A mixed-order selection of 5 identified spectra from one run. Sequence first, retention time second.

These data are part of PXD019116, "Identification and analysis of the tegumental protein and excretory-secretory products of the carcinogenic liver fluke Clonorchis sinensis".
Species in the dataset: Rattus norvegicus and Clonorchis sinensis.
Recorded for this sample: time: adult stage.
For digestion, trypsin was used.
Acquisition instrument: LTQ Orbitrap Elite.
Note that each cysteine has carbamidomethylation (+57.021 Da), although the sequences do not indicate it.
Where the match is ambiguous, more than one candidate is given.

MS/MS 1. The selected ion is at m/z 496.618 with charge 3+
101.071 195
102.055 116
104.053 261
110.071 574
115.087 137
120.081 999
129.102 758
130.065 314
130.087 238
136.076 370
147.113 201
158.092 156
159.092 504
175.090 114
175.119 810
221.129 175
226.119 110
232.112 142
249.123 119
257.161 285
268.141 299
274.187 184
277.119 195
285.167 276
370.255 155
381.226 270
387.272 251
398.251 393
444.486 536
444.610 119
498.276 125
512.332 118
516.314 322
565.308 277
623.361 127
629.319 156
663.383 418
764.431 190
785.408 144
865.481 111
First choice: QRLPQTTFEIVR (near certain, 99%)
Assignments: 101.071 (a1), 102.055 (immonium E), 120.081 (immonium F), 158.092 (y1-NH3), 175.119 (y1), 221.129 (int. TF-CO), 226.119 (int. PQ), 249.123 (int. TF), 257.161 (y2-NH3), 268.141 (b2-NH3), 274.187 (y2), 277.119 (int. FE), 285.167 (b2), 370.255 (a3), 381.226 (b3-NH3), 387.272 (y3), 398.251 (b3), 516.314 (y4), 623.361 (b5), 663.383 (y5), 764.431 (y6), 865.481 (y7)
tR = 16.4 min

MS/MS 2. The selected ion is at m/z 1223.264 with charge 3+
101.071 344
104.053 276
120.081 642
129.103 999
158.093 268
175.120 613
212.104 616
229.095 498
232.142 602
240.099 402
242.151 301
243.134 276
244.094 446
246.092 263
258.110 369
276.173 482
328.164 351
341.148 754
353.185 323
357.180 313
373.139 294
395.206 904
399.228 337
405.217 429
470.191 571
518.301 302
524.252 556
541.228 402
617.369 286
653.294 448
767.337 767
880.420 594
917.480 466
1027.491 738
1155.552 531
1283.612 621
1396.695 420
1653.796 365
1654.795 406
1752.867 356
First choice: FKELVGGGEPNEEAMNNVVEQLQQFLNEEYGR (near certain, 98%)
Assignments: 101.071 (immonium Q), 104.053 (immonium M), 120.081 (immonium F), 158.093 (y1-NH3), 175.120 (y1), 212.104 (int. PN), 229.095 (int. NN), 232.142 (y2), 240.099 (int. EQ-H2O), 242.151 (int. QL), 243.134 (int. EL), 244.094 (int. NE), 246.092 (int. MN), 258.110 (int. EQ), 276.173 (b2), 328.164 (int. NNV), 341.148 (int. EPN), 357.180 (int. VEQ), 373.139 (int. NEE), 395.206 (y3), 399.228 (int. ELVG), 405.217 (b3), 470.191 (int. EPNE), 518.301 (b4), 524.252 (y4), 541.228 (int. PNEEA), 617.369 (b5), 653.294 (y5), 767.337 (y6), 880.420 (y7), 917.480 (b9), 1027.491 (y8), 1155.552 (y9), 1283.612 (y10), 1396.695 (y11), 1653.796 (y13), 1654.795 (y13 iso1), 1752.867 (y14)
tR = 58.7 min

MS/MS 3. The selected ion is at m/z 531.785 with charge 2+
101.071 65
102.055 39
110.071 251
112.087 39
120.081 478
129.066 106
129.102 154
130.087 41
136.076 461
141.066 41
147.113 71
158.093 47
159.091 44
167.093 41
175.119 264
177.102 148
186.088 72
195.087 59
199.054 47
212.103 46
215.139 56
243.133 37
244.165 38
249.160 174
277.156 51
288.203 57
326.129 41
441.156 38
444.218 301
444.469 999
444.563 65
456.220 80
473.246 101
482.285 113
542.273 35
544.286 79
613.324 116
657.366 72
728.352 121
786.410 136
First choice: YLELAPNSR (near certain, 99%)
Assignments: 102.055 (immonium E), 112.087 (immonium R-NH3), 136.076 (immonium Y), 158.093 (y1-NH3), 175.119 (y1), 249.160 (a2), 277.156 (b2), 456.220 (y4-NH3), 473.246 (y4), 544.286 (y5), 657.366 (y6), 786.410 (y7)
tR = 12.1 min

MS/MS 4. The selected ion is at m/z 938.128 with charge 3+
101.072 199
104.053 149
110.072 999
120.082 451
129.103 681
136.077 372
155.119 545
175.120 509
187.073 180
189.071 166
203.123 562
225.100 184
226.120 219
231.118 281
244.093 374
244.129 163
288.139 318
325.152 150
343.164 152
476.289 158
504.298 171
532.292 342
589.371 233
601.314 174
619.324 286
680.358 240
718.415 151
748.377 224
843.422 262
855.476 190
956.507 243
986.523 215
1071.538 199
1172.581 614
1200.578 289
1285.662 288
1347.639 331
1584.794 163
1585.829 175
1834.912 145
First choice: VMGADQTFQSYGELLGEMHEISTLR (near certain, 99%)
Assignments: 101.072 (immonium Q), 104.053 (immonium M), 110.072 (immonium H), 120.082 (immonium F), 136.077 (immonium Y), 175.120 (y1), 187.073 (int. AD), 189.071 (int. MG), 203.123 (a2), 231.118 (b2), 244.093 (int. DQ), 288.139 (b3), 476.289 (y4), 589.371 (y5), 718.415 (y6), 855.476 (y7), 986.523 (y8), 1172.581 (y10), 1285.662 (y11), 1834.912 (y16)
tR = 49.5 min

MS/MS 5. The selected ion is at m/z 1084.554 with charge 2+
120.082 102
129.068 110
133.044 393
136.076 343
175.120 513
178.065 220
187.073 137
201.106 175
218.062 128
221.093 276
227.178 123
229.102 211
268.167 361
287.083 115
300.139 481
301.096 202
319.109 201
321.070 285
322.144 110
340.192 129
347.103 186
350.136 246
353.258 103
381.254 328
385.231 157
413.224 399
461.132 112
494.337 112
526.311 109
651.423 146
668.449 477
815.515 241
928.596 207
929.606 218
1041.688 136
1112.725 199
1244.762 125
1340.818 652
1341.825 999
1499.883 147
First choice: YGECCGTPMAIIFPGLLLR (near certain, 99%)
Assignments: 120.082 (immonium F), 133.044 (immonium C(cam)), 136.076 (immonium Y), 175.120 (y1), 221.093 (b2), 268.167 (int. PGL), 300.139 (int. PMA), 301.096 (int. CGT-H2O), 319.109 (int. CGT), 322.144 (a3), 347.103 (int. GEC), 350.136 (b3), 381.254 (int. PGLL), 413.224 (int. PMAI), 494.337 (int. PGLLL), 526.311 (int. PMAII), 651.423 (y6-NH3), 668.449 (y6), 815.515 (y7), 928.596 (y8), 929.606 (y8 iso1), 1041.688 (y9), 1112.725 (y10), 1340.818 (y12), 1341.825 (y12 iso1)
tR = 55.0 min